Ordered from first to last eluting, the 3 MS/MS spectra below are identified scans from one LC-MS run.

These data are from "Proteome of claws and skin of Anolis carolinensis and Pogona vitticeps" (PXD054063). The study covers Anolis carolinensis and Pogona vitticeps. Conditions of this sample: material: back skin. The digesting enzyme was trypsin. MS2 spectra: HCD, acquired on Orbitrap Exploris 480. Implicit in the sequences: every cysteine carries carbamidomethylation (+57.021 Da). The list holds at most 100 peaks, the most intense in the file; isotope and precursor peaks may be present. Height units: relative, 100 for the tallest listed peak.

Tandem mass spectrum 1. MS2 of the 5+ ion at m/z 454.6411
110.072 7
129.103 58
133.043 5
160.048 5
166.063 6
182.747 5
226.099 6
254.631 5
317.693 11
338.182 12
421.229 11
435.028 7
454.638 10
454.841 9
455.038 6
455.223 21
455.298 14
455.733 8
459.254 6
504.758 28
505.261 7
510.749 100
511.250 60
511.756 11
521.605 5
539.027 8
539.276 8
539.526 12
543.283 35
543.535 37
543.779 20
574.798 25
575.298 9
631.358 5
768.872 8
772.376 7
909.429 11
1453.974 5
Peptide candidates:
  VHRLQVCDIKPRDQGEYR 90%
Molecular formula: C96H157N33O29S | Order not fixed by the main ion series: V1-Q5, C7-D8, P11-E16, Y17-R18
Labelled peaks: 510.749: y8^2 | 511.250: y8^2 M+1 | 504.758: b8^2 | 574.798: y9^2 | 338.182: y2 | 511.756: y8^2 M+2 | 421.229: y10^3 | 317.693: b5^2 | 454.638: parent^5 | 454.841: parent^5 M+1 | 575.298: y9^2 M+1 | 768.872: y12^2 | 110.072: imm(H) | 505.261: b8^2 M+1 | 455.038: parent^5 M+2 | 133.043: imm(C(cam))

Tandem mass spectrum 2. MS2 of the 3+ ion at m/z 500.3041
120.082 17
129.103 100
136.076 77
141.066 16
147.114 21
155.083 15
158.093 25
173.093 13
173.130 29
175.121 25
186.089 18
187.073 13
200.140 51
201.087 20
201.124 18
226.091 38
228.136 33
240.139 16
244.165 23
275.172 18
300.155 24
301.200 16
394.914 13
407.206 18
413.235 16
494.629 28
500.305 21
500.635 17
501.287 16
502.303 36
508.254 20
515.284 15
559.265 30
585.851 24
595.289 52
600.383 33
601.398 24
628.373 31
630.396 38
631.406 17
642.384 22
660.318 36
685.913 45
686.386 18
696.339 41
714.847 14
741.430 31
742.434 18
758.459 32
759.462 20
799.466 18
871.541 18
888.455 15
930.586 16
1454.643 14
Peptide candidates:
  KSLGELIQKLNGAK 99%
Molecular formula: C66H119N19O20 | Order not fixed by the main ion series: G4-E5, L10-N11, G12-A13
Labelled peaks: 129.103: y1-H2O | 200.140: y2-H2O | 685.913: y13^2 | 630.396: y6 | 502.303: y5 | 758.459: y7 | 741.430: y7-NH3 | 628.373: b6 | 494.629: parent-NH3^3 | 300.155: internal-LGE | 585.851: y11^2 | 642.384: y12^2 | 500.305: parent^3 | 147.114: y1 | 759.462: y7 M+1 | 871.541: y8 | 275.172: y3 | 201.124: y2-NH3 | 742.434: y7-NH3 M+1 | 500.635: parent^3 M+1 | 515.284: b5

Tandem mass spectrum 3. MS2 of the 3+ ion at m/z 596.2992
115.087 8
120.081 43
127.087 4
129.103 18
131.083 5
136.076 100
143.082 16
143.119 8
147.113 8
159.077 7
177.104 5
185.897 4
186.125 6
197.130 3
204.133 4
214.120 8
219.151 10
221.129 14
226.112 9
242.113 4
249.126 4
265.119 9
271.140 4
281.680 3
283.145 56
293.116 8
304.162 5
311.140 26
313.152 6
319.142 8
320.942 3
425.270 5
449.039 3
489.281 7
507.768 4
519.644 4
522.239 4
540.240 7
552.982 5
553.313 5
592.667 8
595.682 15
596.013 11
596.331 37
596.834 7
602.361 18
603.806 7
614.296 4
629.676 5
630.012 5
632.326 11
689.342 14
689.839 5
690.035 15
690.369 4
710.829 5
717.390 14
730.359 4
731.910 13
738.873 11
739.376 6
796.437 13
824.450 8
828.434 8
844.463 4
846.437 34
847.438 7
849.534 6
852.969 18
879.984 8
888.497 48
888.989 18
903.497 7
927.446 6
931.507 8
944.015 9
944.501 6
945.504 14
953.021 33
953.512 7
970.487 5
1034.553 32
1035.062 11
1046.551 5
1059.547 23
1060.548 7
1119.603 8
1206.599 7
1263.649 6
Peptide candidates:
  YFVNGFNVEDLGKER 99%
Molecular formula: C81H119N21O25 | Order not fixed by the main ion series: Y1-F2, G12-K13, E14-R15
Labelled peaks: 136.076: imm(Y) | 283.145: a2 | 120.081: imm(F) | 846.437: y7 | 311.140: b2 | 1059.547: y9 | 602.361: y5 | 717.390: y6 | 689.342: y12^2 | 945.504: y8 | 738.873: y13^2 | 632.326: y11^2 | 319.142: internal-NGF | 828.434: y7-H2O | 214.120: internal-VN | 489.281: y4 | 1060.548: y9 M+1 | 847.438: y7 M+1 | 603.806: y10^2 | 1206.599: y10 | 1263.649: y11 | 186.125: internal-GK | 739.376: y13^2 M+1 | 689.839: y12^2 M+1 | 304.162: y2 | 271.140: internal-VNG | 730.359: y13-NH3^2